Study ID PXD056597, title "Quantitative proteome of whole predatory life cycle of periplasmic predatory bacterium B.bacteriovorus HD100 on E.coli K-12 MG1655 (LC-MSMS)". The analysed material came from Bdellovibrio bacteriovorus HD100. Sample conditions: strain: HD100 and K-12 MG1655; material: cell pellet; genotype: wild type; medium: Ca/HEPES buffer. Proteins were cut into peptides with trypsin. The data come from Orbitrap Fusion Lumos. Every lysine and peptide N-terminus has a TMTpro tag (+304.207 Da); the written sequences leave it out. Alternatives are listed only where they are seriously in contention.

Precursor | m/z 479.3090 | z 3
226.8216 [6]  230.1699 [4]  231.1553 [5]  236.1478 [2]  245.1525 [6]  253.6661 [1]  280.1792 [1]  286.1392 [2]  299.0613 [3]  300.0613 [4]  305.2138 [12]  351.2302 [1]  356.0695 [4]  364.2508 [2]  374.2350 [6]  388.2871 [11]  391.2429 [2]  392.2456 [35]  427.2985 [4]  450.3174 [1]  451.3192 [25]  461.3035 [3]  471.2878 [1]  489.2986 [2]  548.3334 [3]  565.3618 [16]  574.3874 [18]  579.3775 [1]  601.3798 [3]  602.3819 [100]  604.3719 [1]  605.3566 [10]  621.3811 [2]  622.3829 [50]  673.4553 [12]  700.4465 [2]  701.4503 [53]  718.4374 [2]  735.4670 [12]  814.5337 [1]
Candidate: SPLVLGNK, probability 99%
Elemental formula: C53[13C]14H116N12[15N]4O17
Theoretical neutral mass: 1434.9055 Da
Share of listed intensity explained: 83%
Backbone bonds with an ion: 7 of 7
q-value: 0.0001
Protein: Molybdopterin oxidoreductase (Bd1609, Q6MML8)
Position in protein: 5-12
Species: Bdellovibrio bacteriovorus
Peak assignments: 451.3192: y1, 565.3618: y2, 622.3829: y3, 735.4670: y4, 392.2456: b1, 489.2986: b2, 602.3819: b3, 701.4503: b4, 814.5337: b5, 548.3334: y2-NH3, 604.3719: y3-H2O, 605.3566: y3-NH3, 718.4374: y4-NH3, 471.2878: b2-H2O, 364.2508: a1, 461.3035: a2, 574.3874: a3, 673.4553: a4, 305.2138: tag ion